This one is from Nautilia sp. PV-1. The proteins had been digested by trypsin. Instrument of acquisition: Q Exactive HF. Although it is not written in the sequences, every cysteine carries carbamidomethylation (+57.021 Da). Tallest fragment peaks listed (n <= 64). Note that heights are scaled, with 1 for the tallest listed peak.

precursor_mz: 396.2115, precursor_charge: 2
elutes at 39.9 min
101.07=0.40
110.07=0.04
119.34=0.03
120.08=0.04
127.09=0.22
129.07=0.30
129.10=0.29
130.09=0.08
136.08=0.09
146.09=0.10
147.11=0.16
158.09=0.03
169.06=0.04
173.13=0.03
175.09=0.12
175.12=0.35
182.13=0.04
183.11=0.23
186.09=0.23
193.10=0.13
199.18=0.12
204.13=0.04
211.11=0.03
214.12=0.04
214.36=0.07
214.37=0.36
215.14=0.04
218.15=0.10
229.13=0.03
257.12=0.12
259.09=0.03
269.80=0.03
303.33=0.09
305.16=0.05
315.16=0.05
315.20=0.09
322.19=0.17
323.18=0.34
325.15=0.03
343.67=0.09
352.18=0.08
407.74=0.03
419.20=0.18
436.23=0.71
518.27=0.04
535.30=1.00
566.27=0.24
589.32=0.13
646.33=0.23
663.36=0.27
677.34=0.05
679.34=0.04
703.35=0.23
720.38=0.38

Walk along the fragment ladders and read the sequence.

Given a precursor m/z of 396.2115 and a charge of 2+, the neutral mass equals 790.408 Da.

y series, C-terminal residue first, counted from water plus a proton (19.018):
y1 175.12: +156.10 = R
y2 322.19: +147.07 = F
y3 436.23: +114.04 = N
y4 535.30: +99.07 = V
y5 663.36: +128.06 = Q
y6 720.38: +57.02 = G
Beyond the last y ion, up to the whole peptide (MH+): 71.04 = A

The b series is read from the N-terminus and starts from a proton (1.007):
b? 129.07: +128.06 = perhaps Q, or A + G (order unknown)
b? 257.12: +128.05 = Q

AGQVNFR, calculated mass 790.409 Da, is the peptide that was matched.

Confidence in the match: 99%
Ions assigned: a2 at 101.07, imm(F) at 120.08, b2 at 129.07, y1-NH3 at 158.09, y1 at 175.12, internal GQ at 186.09, internal VN at 214.12, a3 at 229.13, b3 at 257.12, y2-NH3 at 305.16, y2 at 322.19, y6-NH3^2+ at 352.18, y3-NH3 at 419.20, y3 at 436.23, y4-NH3 at 518.27, y4 at 535.30, y5-NH3 at 646.33, y5 at 663.36, y6-NH3 at 703.35, y6 at 720.38